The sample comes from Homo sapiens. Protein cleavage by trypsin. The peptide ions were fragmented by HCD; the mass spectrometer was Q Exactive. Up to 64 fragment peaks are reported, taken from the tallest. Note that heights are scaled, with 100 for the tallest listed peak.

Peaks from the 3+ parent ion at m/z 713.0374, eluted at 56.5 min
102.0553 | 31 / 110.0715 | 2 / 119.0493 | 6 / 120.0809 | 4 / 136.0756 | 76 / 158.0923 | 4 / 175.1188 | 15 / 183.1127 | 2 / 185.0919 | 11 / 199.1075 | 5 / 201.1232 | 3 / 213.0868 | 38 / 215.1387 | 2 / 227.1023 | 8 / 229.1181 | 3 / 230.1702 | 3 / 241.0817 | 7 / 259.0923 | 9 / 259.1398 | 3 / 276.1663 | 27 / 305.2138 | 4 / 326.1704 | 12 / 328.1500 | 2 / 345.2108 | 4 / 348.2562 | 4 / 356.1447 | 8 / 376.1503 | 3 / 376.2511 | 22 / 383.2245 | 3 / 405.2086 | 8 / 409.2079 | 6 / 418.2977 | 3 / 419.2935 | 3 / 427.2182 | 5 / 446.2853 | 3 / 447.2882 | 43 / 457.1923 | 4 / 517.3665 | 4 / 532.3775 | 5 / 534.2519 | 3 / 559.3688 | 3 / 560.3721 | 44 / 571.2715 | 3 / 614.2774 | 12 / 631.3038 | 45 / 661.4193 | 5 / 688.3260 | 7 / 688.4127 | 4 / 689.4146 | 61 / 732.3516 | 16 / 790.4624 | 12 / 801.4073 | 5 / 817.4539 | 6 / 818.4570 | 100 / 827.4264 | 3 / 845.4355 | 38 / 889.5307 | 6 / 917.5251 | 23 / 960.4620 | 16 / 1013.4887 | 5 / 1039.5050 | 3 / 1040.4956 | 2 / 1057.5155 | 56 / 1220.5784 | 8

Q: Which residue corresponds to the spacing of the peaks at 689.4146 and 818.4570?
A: The residue mass of glutamate (E) is 129.0426, which matches the gap of 129.0424.

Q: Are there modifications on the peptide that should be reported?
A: Yes. Modification(s): a TMTpro tag on the N-terminus.

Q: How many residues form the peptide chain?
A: 16 amino acid residues.

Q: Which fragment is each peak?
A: {"y1": 175.1188, "y2": 276.1663, "y3": 405.2086, "y4": 534.2519, "y5": 631.3038, "y6": 732.3516, "y7": 845.4355, "y8": 960.4620, "y9": 1057.5155, "y10": 1220.5784, "b1": 376.2511, "b2": 447.2882, "b3": 560.3721, "b4": 689.4146, "b5": 818.4570, "b6": 917.5251, "y1-NH3": 158.0923, "y2-NH3": 259.1398, "y5-NH3": 614.2774, "y7-H2O": 827.4264, "y9-H2O": 1039.5050, "y9-NH3": 1040.4956, "a1": 348.2562, "a2": 419.2935, "a3": 532.3775, "a4": 661.4193, "a5": 790.4624, "a6": 889.5307, "PD-CO internal": 185.0919, "TP internal": 199.1075, "EV-CO internal": 201.1232, "PD internal": 213.0868, "LT internal": 215.1387, "PE internal": 227.1023, "EV internal": 229.1181, "EE-H2O internal": 241.0817, "EE internal": 259.0923, "PDL internal": 326.1704, "TPE internal": 328.1500, "PEE internal": 356.1447, "YPD internal": 376.1503, "PDLT internal": 427.2182, "TPEE internal": 457.1923, "immonium E": 102.0553, "immonium Y": 136.0756, "cleaved tag": 305.2138}

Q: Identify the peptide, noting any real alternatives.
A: [TMTpro]-AALEEVYPDLTPEETR (confident, 99%)

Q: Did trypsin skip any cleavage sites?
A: Zero.